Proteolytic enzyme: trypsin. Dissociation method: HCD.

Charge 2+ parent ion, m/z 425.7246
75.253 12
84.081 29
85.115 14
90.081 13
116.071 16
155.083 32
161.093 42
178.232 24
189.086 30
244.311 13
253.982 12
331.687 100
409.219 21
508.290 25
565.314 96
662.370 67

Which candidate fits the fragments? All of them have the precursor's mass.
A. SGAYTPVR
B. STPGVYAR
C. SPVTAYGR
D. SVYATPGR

B
Ion matches (b and y): 0 for A, 6 for B, 0 for C and 0 for D.

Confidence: 99%
Peak identities:
  155.083 int PG
  161.093 a2
  189.086 b2
  331.687 y6(2+)
  409.219 y3
  508.290 y4
  565.314 y5
  662.370 y6